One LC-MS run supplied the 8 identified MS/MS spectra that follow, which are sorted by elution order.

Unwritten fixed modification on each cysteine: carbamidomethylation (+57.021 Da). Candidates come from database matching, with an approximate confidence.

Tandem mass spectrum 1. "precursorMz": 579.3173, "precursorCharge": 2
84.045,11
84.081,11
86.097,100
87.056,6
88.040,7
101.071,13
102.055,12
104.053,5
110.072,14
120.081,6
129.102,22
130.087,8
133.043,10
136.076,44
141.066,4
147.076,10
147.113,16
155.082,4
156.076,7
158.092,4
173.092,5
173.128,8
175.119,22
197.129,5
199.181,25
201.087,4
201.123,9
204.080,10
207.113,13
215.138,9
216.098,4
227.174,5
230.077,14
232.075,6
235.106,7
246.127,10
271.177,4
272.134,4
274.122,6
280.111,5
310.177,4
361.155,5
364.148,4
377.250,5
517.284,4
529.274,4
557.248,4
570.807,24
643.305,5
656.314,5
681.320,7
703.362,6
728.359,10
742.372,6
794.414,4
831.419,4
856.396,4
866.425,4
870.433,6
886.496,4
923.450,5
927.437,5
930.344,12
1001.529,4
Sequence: RDEEIVQLR
Certainty: firm, 99%
Intensity explained: 36%
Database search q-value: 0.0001
Species: Giardia intestinalis
Assigned peaks:
84.045,11 = imm E-H2O
84.081,11 = unassigned
86.097,100 = imm L/I
87.056,6 = unassigned
88.040,7 = imm D
101.071,13 = imm Q
102.055,12 = imm E
104.053,5 = unassigned
110.072,14 = unassigned
120.081,6 = unassigned
129.102,22 = unassigned
130.087,8 = unassigned
133.043,10 = unassigned
136.076,44 = unassigned
141.066,4 = unassigned
147.076,10 = unassigned
147.113,16 = unassigned
155.082,4 = unassigned
156.076,7 = unassigned
158.092,4 = y1-NH3
173.092,5 = unassigned
173.128,8 = unassigned
175.119,22 = y1
197.129,5 = unassigned
199.181,25 = unassigned
201.087,4 = unassigned
201.123,9 = unassigned
204.080,10 = unassigned
207.113,13 = unassigned
215.138,9 = unassigned
216.098,4 = unassigned
227.174,5 = unassigned
230.077,14 = unassigned
232.075,6 = unassigned
235.106,7 = unassigned
246.127,10 = unassigned
271.177,4 = y2-NH3
272.134,4 = b2
274.122,6 = unassigned
280.111,5 = unassigned
310.177,4 = unassigned
361.155,5 = unassigned
364.148,4 = unassigned
377.250,5 = unassigned
517.284,4 = unassigned
529.274,4 = unassigned
557.248,4 = unassigned
570.807,24 = parent-NH3++
643.305,5 = b5
656.314,5 = unassigned
681.320,7 = unassigned
703.362,6 = unassigned
728.359,10 = unassigned
742.372,6 = b6
794.414,4 = unassigned
831.419,4 = unassigned
856.396,4 = unassigned
866.425,4 = unassigned
870.433,6 = b7
886.496,4 = y7
923.450,5 = unassigned
927.437,5 = unassigned
930.344,12 = unassigned
1001.529,4 = y8

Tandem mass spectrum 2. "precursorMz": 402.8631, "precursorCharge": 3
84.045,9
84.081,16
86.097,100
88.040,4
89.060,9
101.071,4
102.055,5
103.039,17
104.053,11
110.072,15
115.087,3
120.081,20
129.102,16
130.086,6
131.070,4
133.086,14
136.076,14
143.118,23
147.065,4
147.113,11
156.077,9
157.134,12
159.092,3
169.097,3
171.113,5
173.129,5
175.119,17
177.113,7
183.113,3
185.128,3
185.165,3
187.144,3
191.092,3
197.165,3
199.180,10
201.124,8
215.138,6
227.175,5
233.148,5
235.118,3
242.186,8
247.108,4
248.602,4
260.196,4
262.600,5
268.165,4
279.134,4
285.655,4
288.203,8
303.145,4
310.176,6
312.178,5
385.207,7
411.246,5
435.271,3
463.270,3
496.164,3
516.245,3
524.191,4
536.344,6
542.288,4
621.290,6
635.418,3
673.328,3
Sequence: QYIEMMVHR
Certainty: firm, 98%
Intensity explained: 37%
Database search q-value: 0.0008
Species: Giardia intestinalis
Assigned peaks:
84.045,9 = imm E-H2O
84.081,16 = unassigned
86.097,100 = imm L/I
88.040,4 = unassigned
89.060,9 = unassigned
101.071,4 = a1
102.055,5 = imm E
103.039,17 = unassigned
104.053,11 = imm M
110.072,15 = imm H
115.087,3 = unassigned
120.081,20 = unassigned
129.102,16 = unassigned
130.086,6 = unassigned
131.070,4 = unassigned
133.086,14 = unassigned
136.076,14 = imm Y
143.118,23 = unassigned
147.065,4 = unassigned
147.113,11 = unassigned
156.077,9 = unassigned
157.134,12 = unassigned
159.092,3 = unassigned
169.097,3 = unassigned
171.113,5 = unassigned
173.129,5 = unassigned
175.119,17 = y1
177.113,7 = unassigned
183.113,3 = unassigned
185.128,3 = unassigned
185.165,3 = unassigned
187.144,3 = unassigned
191.092,3 = unassigned
197.165,3 = unassigned
199.180,10 = unassigned
201.124,8 = unassigned
215.138,6 = unassigned
227.175,5 = unassigned
233.148,5 = unassigned
235.118,3 = unassigned
242.186,8 = unassigned
247.108,4 = unassigned
248.602,4 = unassigned
260.196,4 = unassigned
262.600,5 = unassigned
268.165,4 = unassigned
279.134,4 = unassigned
285.655,4 = unassigned
288.203,8 = unassigned
303.145,4 = unassigned
310.176,6 = unassigned
312.178,5 = y2
385.207,7 = unassigned
411.246,5 = y3
435.271,3 = unassigned
463.270,3 = unassigned
496.164,3 = unassigned
516.245,3 = b4-H2O
524.191,4 = unassigned
536.344,6 = unassigned
542.288,4 = y4
621.290,6 = unassigned
635.418,3 = unassigned
673.328,3 = y5

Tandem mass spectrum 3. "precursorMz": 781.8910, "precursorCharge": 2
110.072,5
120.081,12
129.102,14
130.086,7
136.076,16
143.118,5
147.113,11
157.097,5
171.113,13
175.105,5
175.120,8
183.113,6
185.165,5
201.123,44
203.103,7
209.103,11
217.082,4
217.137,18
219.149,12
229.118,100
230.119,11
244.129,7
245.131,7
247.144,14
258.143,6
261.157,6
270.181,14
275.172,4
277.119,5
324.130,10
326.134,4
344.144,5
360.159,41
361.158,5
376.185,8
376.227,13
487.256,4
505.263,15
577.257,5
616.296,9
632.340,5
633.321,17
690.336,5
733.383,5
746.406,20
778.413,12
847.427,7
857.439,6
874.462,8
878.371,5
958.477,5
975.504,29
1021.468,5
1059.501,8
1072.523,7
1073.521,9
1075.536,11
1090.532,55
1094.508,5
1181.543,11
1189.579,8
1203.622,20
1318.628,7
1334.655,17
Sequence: VEMLDTQLQETQK
Certainty: firm, 99%
Intensity explained: 61%
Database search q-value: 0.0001
Species: Giardia intestinalis
Assigned peaks:
110.072,5 = unassigned
120.081,12 = unassigned
129.102,14 = y1-H2O
130.086,7 = y1-NH3
136.076,16 = unassigned
143.118,5 = unassigned
147.113,11 = y1
157.097,5 = unassigned
171.113,13 = unassigned
175.105,5 = unassigned
175.120,8 = unassigned
183.113,6 = unassigned
185.165,5 = unassigned
201.123,44 = a2
203.103,7 = unassigned
209.103,11 = unassigned
217.082,4 = DT internal
217.137,18 = ML-CO internal
219.149,12 = unassigned
229.118,100 = b2
230.119,11 = unassigned
244.129,7 = unassigned
245.131,7 = ML internal
247.144,14 = unassigned
258.143,6 = y2-NH3
261.157,6 = unassigned
270.181,14 = unassigned
275.172,4 = y2
277.119,5 = unassigned
324.130,10 = unassigned
326.134,4 = unassigned
344.144,5 = unassigned
360.159,41 = b3
361.158,5 = unassigned
376.185,8 = unassigned
376.227,13 = unassigned
487.256,4 = y4-H2O
505.263,15 = y4
577.257,5 = unassigned
616.296,9 = y5-NH3
632.340,5 = unassigned
633.321,17 = y5
690.336,5 = unassigned
733.383,5 = unassigned
746.406,20 = y6
778.413,12 = unassigned
847.427,7 = unassigned
857.439,6 = y7-NH3
874.462,8 = y7
878.371,5 = unassigned
958.477,5 = y8-NH3
975.504,29 = y8
1021.468,5 = unassigned
1059.501,8 = unassigned
1072.523,7 = y9-H2O
1073.521,9 = y9-NH3
1075.536,11 = unassigned
1090.532,55 = y9
1094.508,5 = unassigned
1181.543,11 = unassigned
1189.579,8 = unassigned
1203.622,20 = y10
1318.628,7 = unassigned
1334.655,17 = y11

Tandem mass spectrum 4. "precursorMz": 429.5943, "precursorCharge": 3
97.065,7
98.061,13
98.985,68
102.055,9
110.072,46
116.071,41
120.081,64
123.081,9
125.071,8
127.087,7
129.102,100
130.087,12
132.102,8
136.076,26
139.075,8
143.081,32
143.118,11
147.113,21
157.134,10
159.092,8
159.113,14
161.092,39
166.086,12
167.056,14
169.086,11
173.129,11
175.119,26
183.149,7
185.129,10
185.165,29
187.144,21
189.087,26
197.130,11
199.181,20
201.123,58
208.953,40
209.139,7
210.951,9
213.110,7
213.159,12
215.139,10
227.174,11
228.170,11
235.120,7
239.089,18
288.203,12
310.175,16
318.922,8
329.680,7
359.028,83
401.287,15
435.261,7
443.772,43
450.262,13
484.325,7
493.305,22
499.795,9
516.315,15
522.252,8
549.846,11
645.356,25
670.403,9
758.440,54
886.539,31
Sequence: STIVKLEDIIR
Certainty: firm, 99%
Intensity explained: 25%
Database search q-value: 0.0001
Species: Giardia intestinalis
Assigned peaks:
97.065,7 = unassigned
98.061,13 = unassigned
98.985,68 = unassigned
102.055,9 = imm E
110.072,46 = unassigned
116.071,41 = unassigned
120.081,64 = unassigned
123.081,9 = unassigned
125.071,8 = unassigned
127.087,7 = unassigned
129.102,100 = unassigned
130.087,12 = unassigned
132.102,8 = unassigned
136.076,26 = unassigned
139.075,8 = unassigned
143.081,32 = unassigned
143.118,11 = unassigned
147.113,21 = unassigned
157.134,10 = unassigned
159.092,8 = unassigned
159.113,14 = unassigned
161.092,39 = a2
166.086,12 = unassigned
167.056,14 = unassigned
169.086,11 = unassigned
173.129,11 = unassigned
175.119,26 = y1
183.149,7 = unassigned
185.129,10 = unassigned
185.165,29 = unassigned
187.144,21 = unassigned
189.087,26 = b2
197.130,11 = unassigned
199.181,20 = unassigned
201.123,58 = unassigned
208.953,40 = unassigned
209.139,7 = unassigned
210.951,9 = unassigned
213.110,7 = unassigned
213.159,12 = unassigned
215.139,10 = unassigned
227.174,11 = unassigned
228.170,11 = unassigned
235.120,7 = unassigned
239.089,18 = unassigned
288.203,12 = y2
310.175,16 = unassigned
318.922,8 = unassigned
329.680,7 = unassigned
359.028,83 = unassigned
401.287,15 = y3
435.261,7 = y7-NH3++
443.772,43 = y7++
450.262,13 = unassigned
484.325,7 = unassigned
493.305,22 = y8++
499.795,9 = unassigned
516.315,15 = y4
522.252,8 = unassigned
549.846,11 = y9++
645.356,25 = y5
670.403,9 = unassigned
758.440,54 = y6
886.539,31 = y7

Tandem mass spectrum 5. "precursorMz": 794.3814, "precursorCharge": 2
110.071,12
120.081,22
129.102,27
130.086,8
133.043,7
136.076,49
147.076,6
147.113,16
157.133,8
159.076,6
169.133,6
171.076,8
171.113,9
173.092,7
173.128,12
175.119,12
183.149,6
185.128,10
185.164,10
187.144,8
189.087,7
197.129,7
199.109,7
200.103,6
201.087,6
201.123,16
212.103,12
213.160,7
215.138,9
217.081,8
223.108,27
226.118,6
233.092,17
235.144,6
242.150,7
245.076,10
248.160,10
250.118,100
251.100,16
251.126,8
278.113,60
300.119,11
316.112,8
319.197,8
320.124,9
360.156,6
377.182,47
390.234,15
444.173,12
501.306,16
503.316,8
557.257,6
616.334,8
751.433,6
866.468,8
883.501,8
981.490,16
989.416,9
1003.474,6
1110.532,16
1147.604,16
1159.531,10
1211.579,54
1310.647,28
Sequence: NYVTEDDFTLAATK
Certainty: firm, 99%
Intensity explained: 64%
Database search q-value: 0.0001
Species: Giardia intestinalis
Assigned peaks:
110.071,12 = unassigned
120.081,22 = imm F
129.102,27 = y1-H2O
130.086,8 = y1-NH3
133.043,7 = unassigned
136.076,49 = imm Y
147.076,6 = unassigned
147.113,16 = y1
157.133,8 = LA-CO internal
159.076,6 = unassigned
169.133,6 = unassigned
171.076,8 = unassigned
171.113,9 = unassigned
173.092,7 = AT internal
173.128,12 = VT-CO internal
175.119,12 = unassigned
183.149,6 = unassigned
185.128,10 = LA internal
185.164,10 = unassigned
187.144,8 = TL-CO internal
189.087,7 = unassigned
197.129,7 = TL-H2O internal
199.109,7 = unassigned
200.103,6 = unassigned
201.087,6 = unassigned
201.123,16 = VT internal
212.103,12 = unassigned
213.160,7 = unassigned
215.138,9 = TL internal
217.081,8 = ED-CO internal
223.108,27 = unassigned
226.118,6 = unassigned
233.092,17 = unassigned
235.144,6 = unassigned
242.150,7 = unassigned
245.076,10 = ED internal
248.160,10 = y2
250.118,100 = a2
251.100,16 = unassigned
251.126,8 = unassigned
278.113,60 = b2
300.119,11 = unassigned
316.112,8 = unassigned
319.197,8 = y3
320.124,9 = unassigned
360.156,6 = b3-NH3
377.182,47 = b3
390.234,15 = y4
444.173,12 = unassigned
501.306,16 = unassigned
503.316,8 = y5
557.257,6 = unassigned
616.334,8 = unassigned
751.433,6 = y7
866.468,8 = y8
883.501,8 = unassigned
981.490,16 = y9
989.416,9 = unassigned
1003.474,6 = unassigned
1110.532,16 = y10
1147.604,16 = unassigned
1159.531,10 = unassigned
1211.579,54 = y11
1310.647,28 = y12

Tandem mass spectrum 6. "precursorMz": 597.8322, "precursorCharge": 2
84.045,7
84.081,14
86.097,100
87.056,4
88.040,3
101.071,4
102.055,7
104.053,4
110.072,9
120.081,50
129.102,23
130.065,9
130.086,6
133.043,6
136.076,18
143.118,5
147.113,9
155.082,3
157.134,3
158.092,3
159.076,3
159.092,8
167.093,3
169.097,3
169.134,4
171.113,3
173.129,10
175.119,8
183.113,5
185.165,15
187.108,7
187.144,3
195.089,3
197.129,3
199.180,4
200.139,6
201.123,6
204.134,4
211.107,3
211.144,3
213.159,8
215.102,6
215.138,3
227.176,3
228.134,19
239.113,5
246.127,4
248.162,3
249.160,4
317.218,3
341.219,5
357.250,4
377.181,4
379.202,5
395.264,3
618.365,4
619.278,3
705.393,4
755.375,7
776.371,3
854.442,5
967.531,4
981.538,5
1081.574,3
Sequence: INLVNYVMTK
Certainty: firm, 99%
Intensity explained: 48%
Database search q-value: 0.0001
Species: Giardia intestinalis
Assigned peaks:
84.045,7 = unassigned
84.081,14 = imm K-NH3
86.097,100 = imm L/I
87.056,4 = imm N
88.040,3 = unassigned
101.071,4 = unassigned
102.055,7 = unassigned
104.053,4 = imm M
110.072,9 = unassigned
120.081,50 = unassigned
129.102,23 = y1-H2O
130.065,9 = unassigned
130.086,6 = y1-NH3
133.043,6 = unassigned
136.076,18 = imm Y
143.118,5 = unassigned
147.113,9 = y1
155.082,3 = unassigned
157.134,3 = unassigned
158.092,3 = unassigned
159.076,3 = unassigned
159.092,8 = unassigned
167.093,3 = unassigned
169.097,3 = unassigned
169.134,4 = unassigned
171.113,3 = unassigned
173.129,10 = unassigned
175.119,8 = unassigned
183.113,5 = unassigned
185.165,15 = unassigned
187.108,7 = unassigned
187.144,3 = unassigned
195.089,3 = unassigned
197.129,3 = unassigned
199.180,4 = unassigned
200.139,6 = a2
201.123,6 = unassigned
204.134,4 = unassigned
211.107,3 = b2-NH3
211.144,3 = unassigned
213.159,8 = unassigned
215.102,6 = unassigned
215.138,3 = unassigned
227.176,3 = unassigned
228.134,19 = b2
239.113,5 = unassigned
246.127,4 = unassigned
248.162,3 = y2
249.160,4 = unassigned
317.218,3 = unassigned
341.219,5 = b3
357.250,4 = unassigned
377.181,4 = VNY internal
379.202,5 = y3
395.264,3 = unassigned
618.365,4 = unassigned
619.278,3 = unassigned
705.393,4 = unassigned
755.375,7 = y6
776.371,3 = unassigned
854.442,5 = y7
967.531,4 = y8
981.538,5 = unassigned
1081.574,3 = y9

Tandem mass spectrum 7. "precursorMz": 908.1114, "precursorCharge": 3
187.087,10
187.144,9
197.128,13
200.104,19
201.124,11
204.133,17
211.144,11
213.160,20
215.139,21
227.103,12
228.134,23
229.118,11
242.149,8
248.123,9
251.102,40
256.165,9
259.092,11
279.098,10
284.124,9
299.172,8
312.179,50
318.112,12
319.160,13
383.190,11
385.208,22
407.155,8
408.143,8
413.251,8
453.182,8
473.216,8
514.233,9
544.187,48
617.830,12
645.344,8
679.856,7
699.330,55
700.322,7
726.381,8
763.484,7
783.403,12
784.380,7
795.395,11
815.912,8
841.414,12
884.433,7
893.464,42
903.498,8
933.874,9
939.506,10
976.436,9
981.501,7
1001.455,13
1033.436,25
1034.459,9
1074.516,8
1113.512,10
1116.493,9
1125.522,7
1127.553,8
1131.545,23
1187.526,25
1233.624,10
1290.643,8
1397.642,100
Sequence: AIAELNQCLAQIPLADCDVISDHR
Certainty: good, 90%
Intensity explained: 33%
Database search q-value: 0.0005
Species: Giardia intestinalis
Assigned peaks:
187.087,10 = unassigned
187.144,9 = unassigned
197.128,13 = unassigned
200.104,19 = unassigned
201.124,11 = unassigned
204.133,17 = unassigned
211.144,11 = unassigned
213.160,20 = unassigned
215.139,21 = unassigned
227.103,12 = unassigned
228.134,23 = unassigned
229.118,11 = unassigned
242.149,8 = unassigned
248.123,9 = unassigned
251.102,40 = unassigned
256.165,9 = b3
259.092,11 = unassigned
279.098,10 = unassigned
284.124,9 = unassigned
299.172,8 = unassigned
312.179,50 = y2
318.112,12 = unassigned
319.160,13 = unassigned
383.190,11 = unassigned
385.208,22 = b4
407.155,8 = unassigned
408.143,8 = unassigned
413.251,8 = unassigned
453.182,8 = unassigned
473.216,8 = QCLA internal
514.233,9 = y4
544.187,48 = unassigned
617.830,12 = unassigned
645.344,8 = unassigned
679.856,7 = unassigned
699.330,55 = y12++
700.322,7 = unassigned
726.381,8 = y6
763.484,7 = unassigned
783.403,12 = unassigned
784.380,7 = unassigned
795.395,11 = unassigned
815.912,8 = unassigned
841.414,12 = y7
884.433,7 = y23+++
893.464,42 = unassigned
903.498,8 = unassigned
933.874,9 = unassigned
939.506,10 = unassigned
976.436,9 = unassigned
981.501,7 = unassigned
1001.455,13 = y8
1033.436,25 = unassigned
1034.459,9 = unassigned
1074.516,8 = unassigned
1113.512,10 = unassigned
1116.493,9 = y9
1125.522,7 = unassigned
1127.553,8 = unassigned
1131.545,23 = unassigned
1187.526,25 = y10
1233.624,10 = unassigned
1290.643,8 = unassigned
1397.642,100 = y12

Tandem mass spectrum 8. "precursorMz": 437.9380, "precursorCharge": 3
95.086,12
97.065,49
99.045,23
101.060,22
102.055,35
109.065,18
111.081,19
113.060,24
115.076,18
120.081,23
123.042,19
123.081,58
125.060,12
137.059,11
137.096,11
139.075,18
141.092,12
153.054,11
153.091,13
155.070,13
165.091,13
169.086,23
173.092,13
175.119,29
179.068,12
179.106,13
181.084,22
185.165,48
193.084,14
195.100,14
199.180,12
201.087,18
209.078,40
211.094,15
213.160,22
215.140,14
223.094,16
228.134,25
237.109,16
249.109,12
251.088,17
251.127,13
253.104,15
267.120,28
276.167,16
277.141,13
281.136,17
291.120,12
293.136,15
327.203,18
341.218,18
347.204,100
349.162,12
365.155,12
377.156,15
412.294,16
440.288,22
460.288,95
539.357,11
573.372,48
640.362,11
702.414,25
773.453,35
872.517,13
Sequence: VLAGVVAELIATR
Certainty: firm, 99%
Intensity explained: 41%
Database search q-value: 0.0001
Species: Giardia intestinalis
Assigned peaks:
95.086,12 = unassigned
97.065,49 = unassigned
99.045,23 = unassigned
101.060,22 = unassigned
102.055,35 = imm E
109.065,18 = unassigned
111.081,19 = unassigned
113.060,24 = unassigned
115.076,18 = unassigned
120.081,23 = unassigned
123.042,19 = unassigned
123.081,58 = unassigned
125.060,12 = unassigned
137.059,11 = unassigned
137.096,11 = unassigned
139.075,18 = unassigned
141.092,12 = unassigned
153.054,11 = unassigned
153.091,13 = unassigned
155.070,13 = unassigned
165.091,13 = unassigned
169.086,23 = unassigned
173.092,13 = unassigned
175.119,29 = y1
179.068,12 = unassigned
179.106,13 = unassigned
181.084,22 = unassigned
185.165,48 = a2
193.084,14 = unassigned
195.100,14 = unassigned
199.180,12 = unassigned
201.087,18 = unassigned
209.078,40 = unassigned
211.094,15 = unassigned
213.160,22 = b2
215.140,14 = unassigned
223.094,16 = unassigned
228.134,25 = AGV internal
237.109,16 = unassigned
249.109,12 = unassigned
251.088,17 = unassigned
251.127,13 = unassigned
253.104,15 = unassigned
267.120,28 = unassigned
276.167,16 = y2
277.141,13 = unassigned
281.136,17 = unassigned
291.120,12 = unassigned
293.136,15 = unassigned
327.203,18 = AGVV internal
341.218,18 = b4
347.204,100 = y3
349.162,12 = unassigned
365.155,12 = unassigned
377.156,15 = unassigned
412.294,16 = a5
440.288,22 = b5
460.288,95 = y4
539.357,11 = b6
573.372,48 = y5
640.362,11 = unassigned
702.414,25 = y6
773.453,35 = y7
872.517,13 = y8

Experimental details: The sample comes from Giardia lamblia ATCC 50803. The protease here was trypsin. The fragmentation method was HCD, and the measurements were made on Q Exactive Plus.